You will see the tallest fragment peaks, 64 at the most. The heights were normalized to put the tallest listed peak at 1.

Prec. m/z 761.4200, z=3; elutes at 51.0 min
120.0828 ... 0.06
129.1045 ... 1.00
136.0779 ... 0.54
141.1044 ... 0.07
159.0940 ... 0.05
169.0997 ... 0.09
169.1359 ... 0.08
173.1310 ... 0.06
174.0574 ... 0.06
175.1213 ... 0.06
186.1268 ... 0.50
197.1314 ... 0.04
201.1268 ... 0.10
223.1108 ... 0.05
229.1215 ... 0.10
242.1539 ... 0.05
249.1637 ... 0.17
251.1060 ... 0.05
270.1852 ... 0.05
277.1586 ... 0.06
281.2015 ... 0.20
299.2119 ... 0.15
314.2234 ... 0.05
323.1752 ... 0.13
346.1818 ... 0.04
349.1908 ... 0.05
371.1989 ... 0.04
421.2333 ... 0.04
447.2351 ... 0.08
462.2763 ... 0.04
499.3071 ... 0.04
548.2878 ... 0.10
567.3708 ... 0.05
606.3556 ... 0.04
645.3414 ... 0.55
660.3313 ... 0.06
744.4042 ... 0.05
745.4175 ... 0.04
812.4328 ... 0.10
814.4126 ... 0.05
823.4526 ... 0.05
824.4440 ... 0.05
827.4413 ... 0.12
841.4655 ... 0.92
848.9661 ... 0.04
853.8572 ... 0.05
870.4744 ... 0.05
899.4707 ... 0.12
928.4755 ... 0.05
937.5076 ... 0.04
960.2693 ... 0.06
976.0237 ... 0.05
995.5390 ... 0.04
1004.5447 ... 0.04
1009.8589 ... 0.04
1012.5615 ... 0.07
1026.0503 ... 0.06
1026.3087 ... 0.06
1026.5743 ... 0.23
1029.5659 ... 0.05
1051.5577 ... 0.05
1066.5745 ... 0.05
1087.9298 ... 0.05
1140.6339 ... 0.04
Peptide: VRAIFTGYYGKGKPVPTQGSR
Probability: 90%
Competing matches: none found
PTMs: none
Elemental formula: C104H164N30O28
Calculated monoisotopic mass: 2281.2331 Da
Precursor mass error: +2.2 ppm
Intensity explained: 40%
Cleavages seen: 8 of 20
Protein: 2',3'-cyclic-nucleotide 3'-phosphodiesterase (CNP, P09543)
Organism: Homo sapiens
Residues whose order the peaks leave open: V1-Y9, G10-K11, G12-K13, Q18-S20
Peak labels: 120.08 imm. F, 136.08 imm. Y, 175.12 y1, 314.22 int KGK, 323.18 y6^2+, 349.19 int YGK, 421.23 y8^2+, 447.24 y4, 548.29 y5, 606.36 y12^2+, 645.34 y6, 744.40 y7, 823.45 y8-H2O, 824.44 y8-NH3, 841.47 y8, 1026.57 y10

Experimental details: The sample material stems from Homo sapiens. Ion dissociation was performed by HCD.